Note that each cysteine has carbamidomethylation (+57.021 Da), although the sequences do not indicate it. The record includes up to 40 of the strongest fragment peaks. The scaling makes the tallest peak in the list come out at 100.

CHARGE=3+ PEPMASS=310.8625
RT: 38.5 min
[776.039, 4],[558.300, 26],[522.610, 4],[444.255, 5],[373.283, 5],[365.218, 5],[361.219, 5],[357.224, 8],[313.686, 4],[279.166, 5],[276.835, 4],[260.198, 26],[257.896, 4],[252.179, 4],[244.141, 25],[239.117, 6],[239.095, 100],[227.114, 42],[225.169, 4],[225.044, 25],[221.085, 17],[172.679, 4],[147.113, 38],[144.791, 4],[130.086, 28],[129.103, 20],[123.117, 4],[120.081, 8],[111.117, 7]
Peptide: SRLSNLIK, probability 99%
Formula: C40H75N13O12; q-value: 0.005; From protein: Vitamin D-binding protein (GC, G7MT44); Taxon: Macaca mulatta
Annotated peaks: y1-H2O (129.103); y1-NH3 (130.086); y1 (147.113); b2-NH3 (227.114); b2 (244.141); y2 (260.198); y5-NH3 2+ (279.166); b3 (357.224); y3 (373.283); b4 (444.255); b5 (558.300)

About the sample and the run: Organism: Macaca mulatta. CSF (50 µL) digested with LysC and trypsin by FASP, desalted on C18 STAGE tips. 1 µg peptides on EASY-nLC 1000, 50 cm C18 column, 270 min gradient, Q Exactive, top 10 fragmentation, label-free quantification. The peptides result from digestion with trypsin. For these measurements the instrument was Q Exactive and fragmentation was done by HCD.